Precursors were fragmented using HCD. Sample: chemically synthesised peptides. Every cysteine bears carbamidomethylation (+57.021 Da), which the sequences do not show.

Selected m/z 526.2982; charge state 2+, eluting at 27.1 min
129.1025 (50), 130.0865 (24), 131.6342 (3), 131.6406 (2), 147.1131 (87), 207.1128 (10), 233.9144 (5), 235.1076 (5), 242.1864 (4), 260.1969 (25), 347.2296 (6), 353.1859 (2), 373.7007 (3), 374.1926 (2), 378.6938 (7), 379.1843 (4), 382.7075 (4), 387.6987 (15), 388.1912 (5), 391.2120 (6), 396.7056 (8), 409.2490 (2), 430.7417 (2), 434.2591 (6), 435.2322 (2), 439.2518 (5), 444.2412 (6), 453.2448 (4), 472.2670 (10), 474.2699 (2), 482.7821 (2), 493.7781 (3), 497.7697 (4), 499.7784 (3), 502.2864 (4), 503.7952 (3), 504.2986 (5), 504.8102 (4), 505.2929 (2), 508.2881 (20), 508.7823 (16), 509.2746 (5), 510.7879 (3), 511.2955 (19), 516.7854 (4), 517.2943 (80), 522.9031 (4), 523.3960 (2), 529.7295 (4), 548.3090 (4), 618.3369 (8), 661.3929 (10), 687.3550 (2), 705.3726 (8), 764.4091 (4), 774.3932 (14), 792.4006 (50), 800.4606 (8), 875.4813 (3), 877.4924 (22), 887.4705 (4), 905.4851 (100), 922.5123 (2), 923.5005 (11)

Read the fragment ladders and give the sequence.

With m/z 526.2982 and charge 2+, the precursor has a neutral mass of 1050.582 Da.

y ladder as read from the C-terminus, with water plus a proton (19.018) as the base:
y1 147.1131: +128.0953 = K
y2 260.1969: +113.0838 = L/I
y3 347.2296: +87.0327 = S
y4 434.2591: +87.0295 = S
y5 548.3090: +114.0499 = N
y6 661.3929: +113.0839 = L/I
Spacing between the final y ion and MH+: 390.20 = a stretch that the mass alone does not identify

The b-ion series, read from the N-terminus, with a start of 1.007 (one proton):
b2 235.1076: +234.1003 = a gap consistent with A + Y, or F + S, or H + P
b3 391.2120: +156.1044 = R
b4 504.2986: +113.0866 = L/I
b5 618.3369: +114.0383 = N
b6 705.3726: +87.0357 = S
b7 792.4006: +87.0280 = S
b8 905.4851: +113.0845 = L/I
Subtracting water and the last b ion from MH+: 128.09 = K

Result: [234.1003 Da]RLNSSLK, incomplete where a mass is shown. I and L are not distinguished.

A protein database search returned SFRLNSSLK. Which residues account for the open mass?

SF accounts for the 234.1003 gap (calc. 234.100).
Its calculated mass is 1050.582 Da, and the precursor gives 1050.582.

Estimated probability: 0.99
Labelled peaks: 147.1131 = y1 +K; 260.1969 = y2 +L; 347.2296 = y3 +S; 434.2591 = y4 +S; 548.3090 = y5 +N; 661.3929 = y6 +L; 409.2490 = y7++ +R; 482.7821 = y8++ +F; 235.1076 = b2 +SF; 391.2120 = b3 +R; 504.2986 = b4 +L; 618.3369 = b5 +N; 705.3726 = b6 +S; 353.1859 = b6++; 792.4006 = b7 +S; 396.7056 = b7++; 905.4851 = b8 +L; 453.2448 = b8++; 129.1025 = y1-H2O; 130.0865 = y1-NH3; 242.1864 = y2-H2O; 800.4606 = y7-NH3; 474.2699 = y8-NH3++; 687.3550 = b6-H2O; 774.3932 = b7-H2O; 387.6987 = b7-H2O++; 388.1912 = b7-NH3++; 887.4705 = b8-H2O; 444.2412 = b8-H2O++; 207.1128 = a2; 764.4091 = a7; 877.4924 = a8; 517.2943 = precursor-H2O++